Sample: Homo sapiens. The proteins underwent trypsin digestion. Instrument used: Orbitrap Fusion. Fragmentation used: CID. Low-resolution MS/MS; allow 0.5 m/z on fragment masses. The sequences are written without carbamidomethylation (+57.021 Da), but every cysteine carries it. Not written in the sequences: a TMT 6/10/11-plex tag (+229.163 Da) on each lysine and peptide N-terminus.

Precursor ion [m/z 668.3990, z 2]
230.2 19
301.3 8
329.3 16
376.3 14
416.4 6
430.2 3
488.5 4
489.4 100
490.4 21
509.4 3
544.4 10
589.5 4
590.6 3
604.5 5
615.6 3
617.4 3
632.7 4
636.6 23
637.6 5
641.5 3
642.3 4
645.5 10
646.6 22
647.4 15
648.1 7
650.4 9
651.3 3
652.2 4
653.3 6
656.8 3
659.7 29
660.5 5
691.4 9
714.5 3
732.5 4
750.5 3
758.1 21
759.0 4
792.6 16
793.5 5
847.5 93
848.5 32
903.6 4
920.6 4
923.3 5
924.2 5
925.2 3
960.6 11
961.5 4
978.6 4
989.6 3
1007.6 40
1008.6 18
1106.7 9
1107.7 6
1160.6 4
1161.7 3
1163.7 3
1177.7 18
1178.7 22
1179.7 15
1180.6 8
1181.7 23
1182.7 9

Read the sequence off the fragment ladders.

The precursor at m/z 668.3990 with charge 2+ has a neutral mass of 1334.783 Da.

y fragments, read from the C-terminus, starting with one water and one proton (19.018):
y1 376.3: +357.3 = K(+229.16)
y2 489.4: +113.1 = L/I
y3 604.5: +115.1 = D
y4 691.4: +86.9 = S
y5 792.6: +101.2 = T
y6 920.6: +128.0 = Q
y7 1007.6: +87.0 = S
The gap from the last y ion to the whole peptide (MH+) is 328.2, which corresponds to V with the terminal +229.16

b series, read from the N-terminus, beginning at a proton (1.007):
b1 329.3: +328.3 = V with the terminal +229.16
b2 416.4: +87.1 = S
b3 544.4: +128.0 = Q
b4 645.5: +101.1 = T
b5 732.5: +87.0 = S
b6 847.5: +115.0 = D
b7 960.6: +113.1 = L/I
Interval from the last b ion to the full peptide (MH+ less H2O): 357.2 = K(+229.16)

Matched peptide: VSQTSDLK. Calculated mass: 1334.781 Da. Telling L from I takes more than these masses.

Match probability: 0.99
Assignments: y1 376.3, y2 489.4, y3 604.5, y4 691.4, y5 792.6, y6 920.6, y7 1007.6, b1 329.3, b2 416.4, b3 544.4, b4 645.5, b5 732.5, b6 847.5, b7 960.6, y6-NH3 903.6, y7-H2O 989.6, b5-H2O 714.5, a1 301.3, a4 617.4, precursor-H2O++ 659.7, y2 iso1 490.4, y5 iso1 793.5, b6 iso1 848.5, b7 iso1 961.5, y7 iso1 1008.6